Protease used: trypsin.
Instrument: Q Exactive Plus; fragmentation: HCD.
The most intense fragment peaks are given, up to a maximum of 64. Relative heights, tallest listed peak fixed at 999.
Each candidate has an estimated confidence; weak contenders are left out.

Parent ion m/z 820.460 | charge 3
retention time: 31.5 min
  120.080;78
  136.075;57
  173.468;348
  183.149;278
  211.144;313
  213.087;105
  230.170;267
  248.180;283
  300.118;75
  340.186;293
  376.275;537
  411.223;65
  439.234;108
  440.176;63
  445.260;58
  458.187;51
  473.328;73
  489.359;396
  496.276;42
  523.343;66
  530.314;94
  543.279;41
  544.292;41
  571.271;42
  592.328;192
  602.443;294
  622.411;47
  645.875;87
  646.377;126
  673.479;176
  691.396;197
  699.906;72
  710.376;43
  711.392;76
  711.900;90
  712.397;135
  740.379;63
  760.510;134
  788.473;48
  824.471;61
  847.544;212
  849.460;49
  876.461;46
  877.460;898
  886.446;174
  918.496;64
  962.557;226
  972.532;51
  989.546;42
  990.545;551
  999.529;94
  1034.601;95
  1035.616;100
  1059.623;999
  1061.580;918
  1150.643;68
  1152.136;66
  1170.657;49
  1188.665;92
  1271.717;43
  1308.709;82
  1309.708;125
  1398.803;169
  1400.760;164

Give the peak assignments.
y1 (376.275), y2 (489.359), y3 (602.443), y4 (673.479), y5 (760.510), y6 (847.544), y8 (1059.623), y8++ (530.314), y9 (1188.665), y11 (1398.803), y11++ (699.906), b2 (445.260), b3 (592.328), b4 (691.396), b6 (877.460), b7 (990.545), b8 (1061.580), b10 (1271.717), b11 (1400.760), y9-H2O (1170.657), b7-H2O (972.532), a6 (849.460), internal PL-CO (183.149), internal PL (211.144), internal PD (213.087), internal PDS (300.118), internal PLE (340.186), internal APLE (411.223), internal PDSSA (458.187), internal PDSSAL (571.271), immonium F (120.080), tag ion (230.170)

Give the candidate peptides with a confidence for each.
[TMT6plex]-SQFVEGIAPLEPDSSALLK[TMT6plex]
Match probability: 99%

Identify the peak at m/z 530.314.
You are looking at y8++ at m/z 530.314, which corresponds to the last 8 residues (PDSSALLK), charge 2+.

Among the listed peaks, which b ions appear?
b2, b3, b4, b6, b7, b8, b10 and b11.

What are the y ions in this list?
y1, y2, y3, y4, y5, y6, y8, y9 and y11.

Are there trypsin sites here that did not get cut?
Count: 0.